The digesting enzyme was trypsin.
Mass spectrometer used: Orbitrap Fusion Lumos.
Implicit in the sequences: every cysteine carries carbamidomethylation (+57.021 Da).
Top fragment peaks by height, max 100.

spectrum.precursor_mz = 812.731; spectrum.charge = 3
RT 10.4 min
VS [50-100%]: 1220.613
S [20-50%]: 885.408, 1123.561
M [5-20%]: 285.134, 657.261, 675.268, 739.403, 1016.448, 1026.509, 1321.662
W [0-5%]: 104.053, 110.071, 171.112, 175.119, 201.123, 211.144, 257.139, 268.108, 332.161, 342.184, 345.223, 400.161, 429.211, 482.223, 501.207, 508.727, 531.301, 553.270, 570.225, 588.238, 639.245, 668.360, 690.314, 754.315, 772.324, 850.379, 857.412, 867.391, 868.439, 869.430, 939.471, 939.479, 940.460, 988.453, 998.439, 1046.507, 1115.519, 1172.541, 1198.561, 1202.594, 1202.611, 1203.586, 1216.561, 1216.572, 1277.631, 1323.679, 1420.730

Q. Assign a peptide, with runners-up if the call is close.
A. FHDTSSPLMVTPPSAEAHWAVR - very strong

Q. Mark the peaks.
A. 104.053 (immonium M), 110.071 (immonium H), 171.112 (int(AV)), 175.119 (y1), 201.123 (int(VT)), 211.144 (int(PL)), 257.139 (a2), 285.134 (b2), 332.161 (int(MVT)), 342.184 (int(PLM)), 345.223 (y3), 400.161 (b3), 482.223 (int(PPSAE)), 501.207 (b4), 508.727 (b9++), 531.301 (y4), 570.225 (b5-H2O), 588.238 (b5), 657.261 (b6-H2O), 668.360 (y5), 675.268 (b6), 739.403 (y6), 754.315 (b7-H2O), 772.324 (b7), 857.412 (a8), 867.391 (b8-H2O), 868.439 (y7), 885.408 (b8), 939.479 (y8), 988.453 (a9), 998.439 (b9-H2O), 1016.448 (b9), 1026.509 (y9), 1115.519 (b10), 1123.561 (y10), 1198.561 (b11-H2O), 1202.611 (y11-H2O), 1203.586 (y11-NH3), 1216.572 (b11), 1220.613 (y11), 1321.662 (y12), 1420.730 (y13)

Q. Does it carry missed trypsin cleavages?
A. None were missed.

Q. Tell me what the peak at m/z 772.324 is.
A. That's b7 at m/z 772.324, in other words the first 7 residues (FHDTSSP), charge 1+.

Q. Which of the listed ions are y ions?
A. y1, y3, y4, y5, y6, y7, y8, y9, y10, y11, y12 and y13.

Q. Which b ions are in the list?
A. b2, b3, b4, b5, b6, b7, b8, b9, b10 and b11.